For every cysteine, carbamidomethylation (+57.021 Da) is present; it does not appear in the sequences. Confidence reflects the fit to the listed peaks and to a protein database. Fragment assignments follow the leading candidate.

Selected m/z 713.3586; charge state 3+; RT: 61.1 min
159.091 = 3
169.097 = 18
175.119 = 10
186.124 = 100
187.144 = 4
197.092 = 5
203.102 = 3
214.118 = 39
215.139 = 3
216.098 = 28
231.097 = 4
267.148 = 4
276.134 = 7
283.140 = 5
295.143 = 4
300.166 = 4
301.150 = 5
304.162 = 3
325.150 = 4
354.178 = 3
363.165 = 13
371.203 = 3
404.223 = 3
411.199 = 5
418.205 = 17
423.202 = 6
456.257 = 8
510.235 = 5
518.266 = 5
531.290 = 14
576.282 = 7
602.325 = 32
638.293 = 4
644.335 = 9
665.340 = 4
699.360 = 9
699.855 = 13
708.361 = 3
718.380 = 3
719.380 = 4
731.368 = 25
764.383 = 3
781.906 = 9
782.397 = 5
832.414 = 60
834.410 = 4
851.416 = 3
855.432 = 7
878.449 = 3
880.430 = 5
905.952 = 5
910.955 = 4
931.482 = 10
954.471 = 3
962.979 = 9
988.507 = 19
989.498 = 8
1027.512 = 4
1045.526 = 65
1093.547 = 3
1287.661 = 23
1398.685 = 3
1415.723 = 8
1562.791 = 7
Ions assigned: y1 at 175.119, a2 at 186.124, b2-NH3 at 197.092, internal TE-CO at 203.102, b2 at 214.118, internal SQ at 216.098, internal TE at 231.097, internal FF-CO at 267.148, internal QF at 276.134, b3-H2O at 283.140, internal FF at 295.143, internal K(gg)G at 300.166, b3 at 301.150, y2 at 304.162, internal SQF at 363.165, internal QK(gg) at 371.203, b4-H2O at 411.199, y3 at 418.205, internal QFF at 423.202, internal K(gg)GGV at 456.257, internal SQFF at 510.235, y4 at 531.290, b5 at 576.282, y5 at 602.325, y11(2+) at 644.335, internal FFQK(gg) at 665.340, y12-H2O(2+) at 699.360, y12-NH3(2+) at 699.855, y12(2+) at 708.361, y6 at 731.368, y13(2+) at 781.906, y7 at 832.414, y14(2+) at 855.432, y15-NH3(2+) at 910.955, y8 at 931.482, y16-NH3(2+) at 954.471, y16(2+) at 962.979, y9 at 988.507, y10-H2O at 1027.512, y10 at 1045.526, b8 at 1093.547, y11 at 1287.661, y12-NH3 at 1398.685, y12 at 1415.723, y13 at 1562.791
Best candidate: NVSQFFQK(gg)GGVTEALNER, probability 0.99
Share of listed intensity explained: 87%
Bond coverage: 16 of 17
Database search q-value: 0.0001
Species: Mus musculus

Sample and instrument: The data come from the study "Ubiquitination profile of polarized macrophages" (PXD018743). Sample organism: Mus musculus. Experimental condition: material: macrophages; treatment: interleukin-4; extract: K-ε-GG ubiquitin remnant peptide enrichment. Digestion was done with trypsin. Instrument: Q Exactive; fragmentation: HCD.